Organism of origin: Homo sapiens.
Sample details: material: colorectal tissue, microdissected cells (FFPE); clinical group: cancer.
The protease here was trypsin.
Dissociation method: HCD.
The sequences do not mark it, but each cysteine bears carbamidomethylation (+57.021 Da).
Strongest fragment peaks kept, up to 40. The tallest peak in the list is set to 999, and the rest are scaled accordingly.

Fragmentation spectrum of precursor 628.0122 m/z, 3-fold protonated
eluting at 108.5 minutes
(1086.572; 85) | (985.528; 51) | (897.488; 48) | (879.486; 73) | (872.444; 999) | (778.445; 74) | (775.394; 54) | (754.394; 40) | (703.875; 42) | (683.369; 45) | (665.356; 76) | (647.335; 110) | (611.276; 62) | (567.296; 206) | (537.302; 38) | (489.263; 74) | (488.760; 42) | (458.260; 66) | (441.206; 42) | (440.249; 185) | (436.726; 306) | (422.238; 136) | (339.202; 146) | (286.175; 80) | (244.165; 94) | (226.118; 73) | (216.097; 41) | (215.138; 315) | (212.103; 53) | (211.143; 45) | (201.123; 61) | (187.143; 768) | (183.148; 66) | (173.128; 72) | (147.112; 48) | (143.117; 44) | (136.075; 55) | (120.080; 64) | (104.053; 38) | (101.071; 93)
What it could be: {"TIAATPIQTLPQSQSTPK": "secure, 98%"}
Monoisotopic mass: 1881.0207 Da
Matched intensity: 77%
Bonds covered: 10 of 17
Protein: POU domain, class 2, transcription factor 1 (POU2F1, P14859)
Position in protein: 255-272
Protein's organism: Homo sapiens
Order not shown by the fragments: T1-I2, A4-T5, P6-Q8, S13-T16
Peak assignments:
Q immonium: 101.071
y1+: 147.112
internal PI-CO: 183.148
a2+: 187.143
internal PI: 211.143
b2+: 215.138
internal QS: 216.097
internal PQ: 226.118
y2+: 244.165
b3+: 286.175
b4-H2O+: 339.202
y8++: 436.726
b5-H2O+: 440.249
internal PQSQ: 441.206
b5+: 458.260
b6-H2O+: 537.302
y6+: 647.335
y7+: 775.394
b8-H2O+: 778.445
y8+: 872.444
b9-H2O+: 879.486
y9+: 985.528
y10+: 1086.572